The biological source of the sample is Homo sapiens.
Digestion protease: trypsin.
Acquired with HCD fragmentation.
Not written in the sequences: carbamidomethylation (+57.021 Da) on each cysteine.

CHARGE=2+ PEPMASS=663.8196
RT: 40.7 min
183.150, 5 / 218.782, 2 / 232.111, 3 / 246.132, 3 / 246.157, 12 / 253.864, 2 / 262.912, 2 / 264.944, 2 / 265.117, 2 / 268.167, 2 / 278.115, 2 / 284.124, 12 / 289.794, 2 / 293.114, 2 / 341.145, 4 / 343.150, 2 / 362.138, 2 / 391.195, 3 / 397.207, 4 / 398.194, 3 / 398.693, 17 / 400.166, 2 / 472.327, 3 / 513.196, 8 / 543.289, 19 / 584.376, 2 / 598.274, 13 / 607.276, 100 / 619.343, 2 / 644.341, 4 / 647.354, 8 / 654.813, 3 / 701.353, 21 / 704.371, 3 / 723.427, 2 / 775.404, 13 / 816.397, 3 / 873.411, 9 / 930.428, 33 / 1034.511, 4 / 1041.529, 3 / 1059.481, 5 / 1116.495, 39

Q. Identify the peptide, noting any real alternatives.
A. LPGEGGN[+0.9840]GTPAEAR
How sure: secure, 99%

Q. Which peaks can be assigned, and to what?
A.
  183.150 a2
  246.157 y2
  268.167 b3
  284.124 internal PGE
  341.145 internal PGEG
  397.207 b4
  513.196 internal PGEGGN[+0.9840]
  543.289 y5
  598.274 y13-H2O^2
  607.276 y13^2
  644.341 y6
  654.813 prec-H2O^2
  701.353 y7
  816.397 y8
  873.411 y9
  930.428 y10
  1059.481 y11
  1116.495 y12

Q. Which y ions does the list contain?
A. y2, y5, y6, y7, y8, y9, y10, y11, y12 and y13.

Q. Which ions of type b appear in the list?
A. b3 and b4.

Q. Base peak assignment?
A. m/z: 607.276 | Ion: y13^2 | Description: the last 13 residues (PGEGGNGTPAEAR), charge 2+

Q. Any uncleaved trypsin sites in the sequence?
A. None.